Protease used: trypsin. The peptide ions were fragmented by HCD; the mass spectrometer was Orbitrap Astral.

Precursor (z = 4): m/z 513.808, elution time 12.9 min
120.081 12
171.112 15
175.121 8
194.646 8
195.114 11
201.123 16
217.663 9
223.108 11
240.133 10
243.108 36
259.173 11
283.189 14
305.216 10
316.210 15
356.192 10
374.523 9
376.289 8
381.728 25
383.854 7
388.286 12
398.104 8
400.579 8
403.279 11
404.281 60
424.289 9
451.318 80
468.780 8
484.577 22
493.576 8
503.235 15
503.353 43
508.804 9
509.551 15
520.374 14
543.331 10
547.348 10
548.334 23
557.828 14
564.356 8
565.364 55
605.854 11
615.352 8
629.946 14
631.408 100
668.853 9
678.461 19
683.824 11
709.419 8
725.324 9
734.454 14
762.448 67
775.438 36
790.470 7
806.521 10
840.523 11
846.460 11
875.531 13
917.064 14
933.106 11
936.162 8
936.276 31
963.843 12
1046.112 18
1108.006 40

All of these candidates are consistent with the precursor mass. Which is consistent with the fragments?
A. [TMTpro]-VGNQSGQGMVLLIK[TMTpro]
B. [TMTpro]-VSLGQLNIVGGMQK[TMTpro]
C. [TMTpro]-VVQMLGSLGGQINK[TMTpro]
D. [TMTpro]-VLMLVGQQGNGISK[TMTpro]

Chosen: C ([TMTpro]-VVQMLGSLGGQINK[TMTpro]). Matches (b and y ions) = 2 for A, 2 for B, 9 for C and 2 for D.

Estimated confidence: 0.99
Ions assigned: y(1) (451.318); y(2) (565.364); y(2)++ (283.189); y(12)++ (775.438); b(1) (404.281); b(2) (503.353); b(3) (631.408); b(4) (762.448); b(5) (875.531); y(2)-H2O (547.348); y(2)-NH3 (548.334); y(7)-NH3++ (508.804); a(1) (376.289); a(4) (734.454); precursor-NH3++++ (509.551); int(LG) (171.112); int(SL) (201.123); int(GGQ) (243.108); int(QIN) (356.192); whole tag (305.216)